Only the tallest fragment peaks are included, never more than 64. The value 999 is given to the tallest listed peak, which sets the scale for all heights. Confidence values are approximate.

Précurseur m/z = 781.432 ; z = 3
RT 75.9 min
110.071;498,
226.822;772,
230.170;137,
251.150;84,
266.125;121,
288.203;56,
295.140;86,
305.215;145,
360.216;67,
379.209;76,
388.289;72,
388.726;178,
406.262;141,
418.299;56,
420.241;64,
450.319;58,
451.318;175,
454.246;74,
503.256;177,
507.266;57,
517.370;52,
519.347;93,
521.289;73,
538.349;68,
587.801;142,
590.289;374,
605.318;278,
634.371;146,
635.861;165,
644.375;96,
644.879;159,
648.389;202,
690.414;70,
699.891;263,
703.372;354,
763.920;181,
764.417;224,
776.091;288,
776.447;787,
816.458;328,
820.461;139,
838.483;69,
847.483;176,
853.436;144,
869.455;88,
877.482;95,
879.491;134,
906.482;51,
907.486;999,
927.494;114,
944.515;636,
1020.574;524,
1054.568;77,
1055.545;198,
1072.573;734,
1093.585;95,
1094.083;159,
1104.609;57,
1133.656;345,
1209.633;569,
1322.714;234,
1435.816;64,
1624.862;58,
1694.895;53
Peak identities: 907.486 b6, 776.447 b5, 1072.573 y10, 944.515 y9, 1209.633 y11, 1020.574 b7, 110.071 imm H, 590.289 y6, 703.372 y7, 1133.656 b8, 816.458 y8, 605.318 y11++, 699.891 b10++, 1322.714 y12, 764.417 b11++ isotope, 648.389 b3, 1055.545 y10-NH3, 763.920 b11++, 503.256 y5, 635.861 b9++, 305.215 whole tag, 406.262 b1, 820.461 b12++, 879.491 a6, 266.125 internal HQ, 927.494 y9-NH3, 519.347 b2, 251.150 internal LH, 1054.568 y10-H2O, 379.209 internal LHQ, 507.266 internal LHQQ, 1694.895 y16
Leading candidate: [TMTpro]-TIEAGMILHQQLLSGAAER
Estimated probability: 99%
Also possible: none in contention
Modified residues: a TMTpro tag on the N-terminus
Formula: C95[13C]7H173N27[15N]2O31S
Calculated mass: 2341.2749 Da
Intensity explained: 70%
Cleavages seen: 13 of 18
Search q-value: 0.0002
Neutral mass: 2341.274 Da
Residues whose order the peaks leave open: A4-G5, G15-R19

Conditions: Digest: trypsin. Spectra from Orbitrap Fusion Lumos.